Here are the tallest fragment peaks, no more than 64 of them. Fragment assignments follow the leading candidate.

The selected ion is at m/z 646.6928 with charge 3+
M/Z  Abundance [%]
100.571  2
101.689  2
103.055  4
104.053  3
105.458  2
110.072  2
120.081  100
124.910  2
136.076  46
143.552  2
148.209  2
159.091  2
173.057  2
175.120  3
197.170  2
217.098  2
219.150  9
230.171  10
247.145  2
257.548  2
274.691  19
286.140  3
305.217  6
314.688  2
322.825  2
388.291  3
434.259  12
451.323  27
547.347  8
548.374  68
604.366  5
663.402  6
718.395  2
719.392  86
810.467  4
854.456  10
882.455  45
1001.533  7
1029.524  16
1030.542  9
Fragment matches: 451.323 [y1]; 548.374 [y2]; 274.691 [y2++]; 663.402 [y3]; 810.467 [y4]; 434.259 [b1]; 547.347 [b2]; 604.366 [b3]; 719.392 [b4]; 882.455 [b5]; 1029.524 [b6]; 854.456 [a5]; 1001.533 [a6]; 173.057 [int. GD]; 219.150 [int. FV-CO]; 247.145 [int. FV]; 286.140 [int. LGD]; 120.081 [imm F]; 136.076 [imm Y]; 305.217 [intact tag]
Best match: (tmtpro)-ELGDYFVFDPK(tmtpro), confident
Formula: C80[13C]14H138N14[15N]4O25; Mass error: +6.9 ppm; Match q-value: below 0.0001; From protein: Protein diaphanous homolog 1 (Diaph1, O08808); Position in protein: 1100-1110; Organism: Mus musculus; Precursor neutral mass: 1937.057 Da; Order not shown by the fragments: none

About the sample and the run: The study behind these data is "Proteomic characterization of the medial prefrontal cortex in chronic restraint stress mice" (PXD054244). The sample under study is from Mus musculus. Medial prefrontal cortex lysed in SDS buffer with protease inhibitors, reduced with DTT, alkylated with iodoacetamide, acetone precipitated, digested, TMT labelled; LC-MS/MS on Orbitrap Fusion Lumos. The enzyme used for digestion was trypsin. Instrument used: Orbitrap Fusion Lumos.